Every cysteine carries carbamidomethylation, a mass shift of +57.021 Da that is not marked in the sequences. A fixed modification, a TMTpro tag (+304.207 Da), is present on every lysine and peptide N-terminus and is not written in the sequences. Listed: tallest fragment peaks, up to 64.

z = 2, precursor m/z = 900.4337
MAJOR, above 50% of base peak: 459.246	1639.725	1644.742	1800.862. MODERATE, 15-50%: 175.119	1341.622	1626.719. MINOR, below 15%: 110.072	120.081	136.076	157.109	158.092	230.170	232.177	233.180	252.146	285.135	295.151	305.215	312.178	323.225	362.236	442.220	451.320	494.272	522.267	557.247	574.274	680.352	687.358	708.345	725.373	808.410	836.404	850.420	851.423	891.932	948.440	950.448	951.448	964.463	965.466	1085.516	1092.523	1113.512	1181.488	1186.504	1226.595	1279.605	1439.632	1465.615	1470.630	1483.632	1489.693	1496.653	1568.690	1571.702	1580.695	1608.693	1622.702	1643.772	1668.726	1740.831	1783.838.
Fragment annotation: 175.119: y1, 312.178: y2, 459.246: y3, 574.274: y4, 687.358: y5, 850.420: y6, 964.463: y7, 1092.523: y8, 362.236: b1, 522.267: b2, 708.345: b3, 836.404: b4, 950.448: b5, 1113.512: b6, 1226.595: b7, 1341.622: b8, 157.109: y1-H2O, 158.092: y1-NH3, 295.151: y2-NH3, 442.220: y3-NH3, 557.247: y4-NH3, 494.272: a2, 680.352: a3, 808.410: a4, 1085.516: a6, 110.072: imm H, 120.081: imm F, 136.076: imm Y, 305.215: intact tag, 951.448: b5 13C
ID: GCWQNYLDFHR (confidence 0.99)
Chemical formula: C75[13C]7H115N21[15N]2O21S
Monoisotopic mass: 1798.8534 Da
Backbone bonds with an ion: 10 of 10
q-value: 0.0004
Protein: Cytochrome c oxidase subunit (LOC103052048, A0A9F2W9Y4)
Neutral mass: 1798.853 Da
Residues the ladder does not order: none

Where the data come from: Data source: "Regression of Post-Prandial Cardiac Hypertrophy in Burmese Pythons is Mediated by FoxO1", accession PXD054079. Sample species: Python bivittatus. Recorded for this sample: material: heart ventricle tissue; mixed: pooled feeding timepoints (TMT multiplex). The sample was digested using trypsin. Instrument of acquisition: Q Exactive HF-X. Fragment m/z values are singly charged equivalents where a charge could be assigned, and as recorded otherwise.